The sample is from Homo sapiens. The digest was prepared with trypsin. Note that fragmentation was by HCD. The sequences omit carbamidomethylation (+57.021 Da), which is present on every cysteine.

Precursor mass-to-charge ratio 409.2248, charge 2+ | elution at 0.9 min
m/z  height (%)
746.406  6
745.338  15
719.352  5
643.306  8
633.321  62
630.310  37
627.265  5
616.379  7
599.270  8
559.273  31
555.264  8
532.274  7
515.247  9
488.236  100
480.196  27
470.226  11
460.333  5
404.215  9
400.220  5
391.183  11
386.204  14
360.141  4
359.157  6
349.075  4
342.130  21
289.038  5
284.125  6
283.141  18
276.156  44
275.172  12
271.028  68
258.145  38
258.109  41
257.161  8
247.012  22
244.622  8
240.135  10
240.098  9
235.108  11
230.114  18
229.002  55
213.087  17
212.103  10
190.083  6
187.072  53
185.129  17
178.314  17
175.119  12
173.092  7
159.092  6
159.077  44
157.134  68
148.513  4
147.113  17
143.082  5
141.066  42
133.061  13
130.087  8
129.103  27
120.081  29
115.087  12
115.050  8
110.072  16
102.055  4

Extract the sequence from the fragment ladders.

Precursor m/z = 409.2248, charge = 2+, neutral mass = 816.435 Da.

Starting from water plus a proton (19.018), the y series reads from the C-terminus:
y1 147.113: +128.095 = K
y2 275.172: +128.059 = Q
y3 404.215: +129.043 = E
y4 532.274: +128.059 = Q
y5 633.321: +101.047 = T
y6 746.406: +113.085 = L/I
From the last y ion to the intact peptide (MH+): 71.04 = A

With a calculated mass of 816.434 Da, ALTQEQK is the matched peptide. Caveat: nothing in these steps tells L from I.

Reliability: secure, 99%
Fragment matches: a2 = 157.134, y5 = 633.321, y2-NH3 = 258.145, y1-H2O = 129.103, b2 = 185.129, y1 = 147.113, y3-H2O = 386.204, y2 = 275.172, y4-NH3 = 515.247, y3 = 404.215, y1-NH3 = 130.087, y2-H2O = 257.161, y4 = 532.274, internal-TQE = 359.157, y6 = 746.406, parent-H2O(2+) = 400.220, imm(E) = 102.055